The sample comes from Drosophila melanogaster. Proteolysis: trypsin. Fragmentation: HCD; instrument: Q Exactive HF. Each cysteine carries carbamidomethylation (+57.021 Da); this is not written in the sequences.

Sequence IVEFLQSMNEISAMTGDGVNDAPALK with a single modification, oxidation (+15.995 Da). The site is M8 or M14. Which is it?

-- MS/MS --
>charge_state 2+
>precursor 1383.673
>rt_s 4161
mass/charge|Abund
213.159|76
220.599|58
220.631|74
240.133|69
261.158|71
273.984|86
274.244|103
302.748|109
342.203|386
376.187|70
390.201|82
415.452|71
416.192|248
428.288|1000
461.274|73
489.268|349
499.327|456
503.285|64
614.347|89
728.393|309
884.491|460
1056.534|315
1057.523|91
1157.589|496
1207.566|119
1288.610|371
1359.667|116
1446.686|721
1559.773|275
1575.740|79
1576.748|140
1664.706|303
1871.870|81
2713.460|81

The modified site is M8, giving IVEFLQSM[Oxidation]NEISAMTGDGVNDAPALK. The modification must be on M8, not on M14, to fit y13 at 1288.610, y15 at 1446.686 and y16 at 1559.773.

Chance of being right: 0.99
Labelled peaks:
213.159,b2
240.133,internal APA
261.158,internal FL
342.203,b3
376.187,internal VEF
390.201,internal EFL
428.288,y4
461.274,a4
489.268,b4
499.327,y5
614.347,y6
728.393,y7
884.491,y9
1056.534,y11
1157.589,y12
1207.566,b10
1288.610,y13
1359.667,y14
1446.686,y15
1559.773,y16